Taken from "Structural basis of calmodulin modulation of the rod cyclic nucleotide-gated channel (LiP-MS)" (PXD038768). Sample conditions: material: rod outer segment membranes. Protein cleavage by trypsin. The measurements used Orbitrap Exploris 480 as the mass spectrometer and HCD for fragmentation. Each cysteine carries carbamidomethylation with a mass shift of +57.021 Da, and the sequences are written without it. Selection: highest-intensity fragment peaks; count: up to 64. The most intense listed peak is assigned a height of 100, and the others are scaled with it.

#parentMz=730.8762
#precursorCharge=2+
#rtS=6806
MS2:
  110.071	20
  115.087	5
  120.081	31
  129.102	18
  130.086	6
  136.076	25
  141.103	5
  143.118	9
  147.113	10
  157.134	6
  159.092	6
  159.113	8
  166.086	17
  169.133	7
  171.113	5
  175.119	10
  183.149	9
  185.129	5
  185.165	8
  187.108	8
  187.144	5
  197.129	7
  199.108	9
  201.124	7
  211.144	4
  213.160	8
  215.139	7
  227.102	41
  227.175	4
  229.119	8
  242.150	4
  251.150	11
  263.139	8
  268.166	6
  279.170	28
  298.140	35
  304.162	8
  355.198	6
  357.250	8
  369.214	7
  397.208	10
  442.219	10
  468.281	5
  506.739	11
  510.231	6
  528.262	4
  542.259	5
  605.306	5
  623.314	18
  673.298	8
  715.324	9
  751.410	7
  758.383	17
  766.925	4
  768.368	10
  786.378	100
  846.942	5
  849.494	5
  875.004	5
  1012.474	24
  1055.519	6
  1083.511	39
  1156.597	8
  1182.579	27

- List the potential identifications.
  {"LHSGDLYPEAVLF": "secure, 99%"}

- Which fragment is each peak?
  y1 +F 166.086; y2 +L 279.170; b2 +LH 251.150; b5 +SGD 510.231; b6 +L 623.314; b7 +Y 786.378; b8^2 +P 442.219; b9 +E 1012.474; b9^2 506.739; b10 +A 1083.511; b10^2 542.259; b11 +V 1182.579; b6-18 605.306; b7-18 768.368; a7 758.383; a10 1055.519; int AV-28 143.118; int AV 171.113; int VL-28 185.165; int PE-28 199.108; int DL-28 201.124; int VL 213.160; int PE 227.102; int DL 229.119; int PEA 298.140; int PEAV 397.208; imm H 110.071; imm F 120.081; imm Y 136.076

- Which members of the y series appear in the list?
  y1 and y2.

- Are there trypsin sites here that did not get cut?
  Zero.

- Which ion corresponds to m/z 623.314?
  m/z 623.314: b6, the first 6 residues (LHSGDL), charge 1+.

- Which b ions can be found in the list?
  b2, b5, b6, b7, b8, b9, b10 and b11.